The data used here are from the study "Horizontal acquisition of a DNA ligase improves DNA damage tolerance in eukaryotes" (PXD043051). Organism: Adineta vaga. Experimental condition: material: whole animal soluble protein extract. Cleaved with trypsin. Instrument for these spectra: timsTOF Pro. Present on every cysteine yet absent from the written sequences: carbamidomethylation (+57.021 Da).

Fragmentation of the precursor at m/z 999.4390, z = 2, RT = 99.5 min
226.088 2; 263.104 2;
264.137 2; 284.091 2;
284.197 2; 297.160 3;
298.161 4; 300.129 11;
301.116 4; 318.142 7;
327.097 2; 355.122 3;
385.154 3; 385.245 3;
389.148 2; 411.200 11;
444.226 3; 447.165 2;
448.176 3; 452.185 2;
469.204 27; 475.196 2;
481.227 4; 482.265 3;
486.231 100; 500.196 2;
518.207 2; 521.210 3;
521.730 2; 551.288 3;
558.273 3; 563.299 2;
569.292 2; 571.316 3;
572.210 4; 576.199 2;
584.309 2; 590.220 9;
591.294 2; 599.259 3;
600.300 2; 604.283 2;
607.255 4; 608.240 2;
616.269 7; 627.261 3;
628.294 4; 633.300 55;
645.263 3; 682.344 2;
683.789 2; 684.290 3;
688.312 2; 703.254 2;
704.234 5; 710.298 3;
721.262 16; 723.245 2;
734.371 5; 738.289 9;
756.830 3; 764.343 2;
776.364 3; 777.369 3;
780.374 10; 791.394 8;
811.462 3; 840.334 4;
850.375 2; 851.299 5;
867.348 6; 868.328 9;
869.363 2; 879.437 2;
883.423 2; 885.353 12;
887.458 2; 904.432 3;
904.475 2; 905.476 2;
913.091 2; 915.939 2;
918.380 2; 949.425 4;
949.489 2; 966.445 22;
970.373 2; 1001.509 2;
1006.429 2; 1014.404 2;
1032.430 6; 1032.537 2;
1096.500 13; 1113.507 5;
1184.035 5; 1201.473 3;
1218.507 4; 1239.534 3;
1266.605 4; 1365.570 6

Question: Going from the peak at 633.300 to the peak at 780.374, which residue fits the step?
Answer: Gap of 147.074 observed, consistent with residue mass 147.068 for phenylalanine (F).

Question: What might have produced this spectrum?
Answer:
- QYNSNMFFWFFPAQNG (prob. 0.99)

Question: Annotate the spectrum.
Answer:
| m/z | ion |
|---|---|
| 264.137 | a2 |
| 300.129 | y3-H2O |
| 301.116 | y3-NH3 |
| 318.142 | y3 |
| 389.148 | b3-NH3 |
| 411.200 | internal PAQN |
| 444.226 | internal FPAQ |
| 447.165 | internal NSNM |
| 469.204 | y5-NH3 |
| 475.196 | b4-H2O |
| 481.227 | internal FFW |
| 486.231 | y5 |
| 590.220 | b5-NH3 |
| 607.255 | b5 |
| 616.269 | y6-NH3 |
| 628.294 | internal FFWF |
| 633.300 | y6 |
| 710.298 | a6 |
| 721.262 | b6-NH3 |
| 738.289 | b6 |
| 780.374 | y7 |
| 867.348 | b7-H2O |
| 868.328 | b7-NH3 |
| 885.353 | b7 |
| 949.425 | y8-NH3 |
| 966.445 | y8 |
| 1014.404 | b8-H2O |
| 1032.430 | b8 |
| 1096.500 | y9-NH3 |
| 1113.507 | y9 |
| 1201.473 | b9-NH3 |
| 1218.507 | b9 |
| 1365.570 | b10 |

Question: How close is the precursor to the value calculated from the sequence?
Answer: The calculated value is m/z 999.4356, and the resulting error is +3.4 ppm.

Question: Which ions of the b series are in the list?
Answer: b5, b6, b7, b8, b9 and b10.

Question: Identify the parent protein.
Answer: Carboxypeptidase (EDS130_LOCUS5748, A0A815JMC5, Adineta ricciae), residues 85 to 100; the same sequence is also encoded elsewhere (other genes: 3).

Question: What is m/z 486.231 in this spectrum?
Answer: m/z 486.231 represents y5, namely the last 5 residues (PAQNG), charge 1+.